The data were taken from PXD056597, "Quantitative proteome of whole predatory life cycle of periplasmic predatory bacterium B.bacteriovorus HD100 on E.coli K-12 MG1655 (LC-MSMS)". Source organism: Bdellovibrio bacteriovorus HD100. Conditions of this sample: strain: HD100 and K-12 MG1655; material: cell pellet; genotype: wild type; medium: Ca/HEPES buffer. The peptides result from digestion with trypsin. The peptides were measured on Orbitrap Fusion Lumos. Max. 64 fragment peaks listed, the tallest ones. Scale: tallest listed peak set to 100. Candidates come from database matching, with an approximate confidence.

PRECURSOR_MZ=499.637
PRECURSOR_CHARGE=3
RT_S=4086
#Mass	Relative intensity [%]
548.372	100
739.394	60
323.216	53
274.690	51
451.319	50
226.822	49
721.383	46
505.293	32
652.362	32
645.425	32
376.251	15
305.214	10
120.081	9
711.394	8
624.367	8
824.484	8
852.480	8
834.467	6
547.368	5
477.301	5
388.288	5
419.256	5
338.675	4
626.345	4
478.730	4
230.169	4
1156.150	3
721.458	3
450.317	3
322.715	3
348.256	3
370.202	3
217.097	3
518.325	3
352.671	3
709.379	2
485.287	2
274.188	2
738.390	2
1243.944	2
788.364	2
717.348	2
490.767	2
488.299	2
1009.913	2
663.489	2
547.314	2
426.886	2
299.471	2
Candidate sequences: {"[TMTpro]-AEFSLPPK[TMTpro]": 0.99}
Mods: a TMTpro tag on the N-terminus and a TMTpro tag on K8; Chemical formula: C58[13C]14H115N11[15N]4O18; From protein: Endonuclease/exonuclease/phosphatase domain-containing protein (Bd2360, Q6MKM8); Species: Bdellovibrio bacteriovorus; Precursor neutral mass: 1495.889 Da
Interpreted peaks:
548.372: y2
739.394: b4
323.216: y3++
274.690: y2++
451.319: y1
721.383: b4-H2O
505.293: b2
652.362: b3
645.425: y3
376.251: b1
305.214: tag ion
120.081: Imm-F
711.394: a4
624.367: a3
824.484: a5
852.480: b5
834.467: b5-H2O
477.301: a2
348.256: a1
488.299: y6-NH3++